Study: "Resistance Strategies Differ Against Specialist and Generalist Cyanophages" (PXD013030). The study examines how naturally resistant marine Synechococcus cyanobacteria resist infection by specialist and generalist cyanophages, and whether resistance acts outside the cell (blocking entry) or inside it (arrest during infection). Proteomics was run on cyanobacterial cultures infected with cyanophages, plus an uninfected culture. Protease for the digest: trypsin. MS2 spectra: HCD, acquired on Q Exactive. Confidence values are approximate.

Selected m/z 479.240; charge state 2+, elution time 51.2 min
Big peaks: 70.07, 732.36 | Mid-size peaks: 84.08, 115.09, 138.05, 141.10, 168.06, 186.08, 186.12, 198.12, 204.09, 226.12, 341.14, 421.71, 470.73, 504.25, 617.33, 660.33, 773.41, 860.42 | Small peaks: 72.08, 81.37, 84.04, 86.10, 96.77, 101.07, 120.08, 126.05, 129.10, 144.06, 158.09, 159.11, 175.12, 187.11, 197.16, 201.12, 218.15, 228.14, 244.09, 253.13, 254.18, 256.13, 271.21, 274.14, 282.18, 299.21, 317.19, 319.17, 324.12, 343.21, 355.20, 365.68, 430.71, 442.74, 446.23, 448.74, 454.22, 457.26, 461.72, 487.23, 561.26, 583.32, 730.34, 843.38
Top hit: PQDIGQSGR
Match confidence: confident, 99%
Molecular formula: C38H64N14O15; Theoretical neutral mass: 956.4676 Da; Intensity explained: 48%; Backbone bonds with an ion: 6 of 8; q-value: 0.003; Measured neutral mass: 956.465 Da; Stretches of unproven order: G5-Q6, S7-G8
Annotated peaks:
m/z 70.07: immonium P
m/z 732.36: y7
m/z 226.12: b2
m/z 504.25: y5
m/z 617.33: y6
m/z 470.73: prec-NH3^2
m/z 341.14: b3
m/z 860.42: y8
m/z 198.12: a2
m/z 421.71: y8-H2O^2
m/z 175.12: y1
m/z 86.10: immonium L/I
m/z 319.17: y3
m/z 454.22: b4
m/z 430.71: y8^2
m/z 244.09: int. QD
m/z 487.23: y5-NH3
m/z 324.12: b3-NH3
m/z 101.07: immonium Q
m/z 84.04: immonium Q-NH3
m/z 158.09: y1-NH3